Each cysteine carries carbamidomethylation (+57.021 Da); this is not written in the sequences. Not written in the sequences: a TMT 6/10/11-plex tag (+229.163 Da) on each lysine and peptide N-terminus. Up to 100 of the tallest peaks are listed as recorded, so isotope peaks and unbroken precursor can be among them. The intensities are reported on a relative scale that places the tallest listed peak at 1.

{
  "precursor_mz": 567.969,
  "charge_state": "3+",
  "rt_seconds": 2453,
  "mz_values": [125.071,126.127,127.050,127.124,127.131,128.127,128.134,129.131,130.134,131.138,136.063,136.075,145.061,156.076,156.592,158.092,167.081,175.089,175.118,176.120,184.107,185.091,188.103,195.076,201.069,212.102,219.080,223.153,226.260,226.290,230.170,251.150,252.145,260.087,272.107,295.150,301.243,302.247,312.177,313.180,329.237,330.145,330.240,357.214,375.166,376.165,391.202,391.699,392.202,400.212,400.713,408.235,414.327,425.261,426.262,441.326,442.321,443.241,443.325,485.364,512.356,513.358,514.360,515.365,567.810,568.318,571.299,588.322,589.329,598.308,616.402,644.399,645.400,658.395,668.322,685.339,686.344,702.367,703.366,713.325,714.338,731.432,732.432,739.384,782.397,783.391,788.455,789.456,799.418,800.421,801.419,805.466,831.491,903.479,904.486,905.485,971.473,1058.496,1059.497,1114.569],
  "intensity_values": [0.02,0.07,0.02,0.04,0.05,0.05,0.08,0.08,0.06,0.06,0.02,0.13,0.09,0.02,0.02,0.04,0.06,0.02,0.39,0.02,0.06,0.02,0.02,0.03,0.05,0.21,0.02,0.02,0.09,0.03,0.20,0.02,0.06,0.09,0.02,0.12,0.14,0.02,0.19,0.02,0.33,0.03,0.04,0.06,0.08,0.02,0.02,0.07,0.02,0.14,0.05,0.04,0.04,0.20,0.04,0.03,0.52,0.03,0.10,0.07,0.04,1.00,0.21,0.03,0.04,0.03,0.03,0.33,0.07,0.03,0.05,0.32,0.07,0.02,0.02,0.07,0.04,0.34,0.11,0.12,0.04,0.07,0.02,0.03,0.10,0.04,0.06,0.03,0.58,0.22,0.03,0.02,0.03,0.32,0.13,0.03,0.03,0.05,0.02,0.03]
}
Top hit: VLAMSGDPNYLHR - very high
Elemental formula: C72[13C]4H121N20[15N]O21S
Calculated monoisotopic mass: 1700.8871 Da
Bond coverage: 12 of 12
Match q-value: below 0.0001
Protein match: Serine/threonine-protein phosphatase 2A 65 kDa regulatory subunit A alpha isoform (PPP2R1A, P30153)
Residues: 486-498
Measured neutral mass: 1700.885 Da
Residues whose order the peaks leave open: none
Peaks accounted for: 175.12: y(1), 312.18: y(2), 156.59: y(2)²⁺, 425.26: y(3), 588.32: y(4), 702.37: y(5), 799.42: y(6), 400.21: y(6)²⁺, 971.47: y(8), 1058.50: y(9), 329.24: b(1), 442.32: b(2), 513.36: b(3), 644.40: b(4), 731.43: b(5), 788.46: b(6), 903.48: b(7), 1114.57: b(9), 158.09: y(1)-NH3, 295.15: y(2)-NH3, 408.24: y(3)-NH3, 571.30: y(4)-NH3, 685.34: y(5)-NH3, 782.40: y(6)-NH3, 391.70: y(6)-NH3²⁺, 301.24: a(1), 414.33: a(2), 485.36: a(3), 616.40: a(4), 127.05: internal SG-H2O, 145.06: internal SG, 184.11: internal PN-CO, 201.07: internal MS-H2O, 212.10: internal PN, 219.08: internal MS, 223.15: internal LH-CO, 251.15: internal LH, 260.09: internal SGD, 375.17: internal PNY, 136.08: imm(Y), 230.17: tag ion, 126.13: reporter ion, 127.12: reporter ion, 127.13: reporter ion, 128.13: reporter ion, 128.13: reporter ion, 129.13: reporter ion, 130.13: reporter ion, 131.14: reporter ion, 176.12: y(1) M+1, 302.25: a(1) M+1, 313.18: y(2) M+1, 330.24: b(1) M+1, 392.20: y(6)-NH3²⁺ M+1, 400.71: y(6)²⁺ M+1, 426.26: y(3) M+1, 443.33: b(2) M+1, 514.36: b(3) M+1, 515.37: b(3) M+2, 589.33: y(4) M+1, 645.40: b(4) M+1, 686.34: y(5)-NH3 M+1, 703.37: y(5) M+1, 732.43: b(5) M+1, 789.46: b(6) M+1, 800.42: y(6) M+1, 801.42: y(6) M+2, 904.49: b(7) M+1, 905.49: b(7) M+2, 1059.50: y(9) M+1

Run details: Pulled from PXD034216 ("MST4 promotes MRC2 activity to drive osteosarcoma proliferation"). The biological material was derived from Homo sapiens. Sample details: strain: SaOS-2; material: osteosarcoma cells; tmt mix: MST4 overexpression and empty vector control, three replicates each. The digest was prepared with trypsin. Instrument = Orbitrap Fusion; fragmentation = HCD.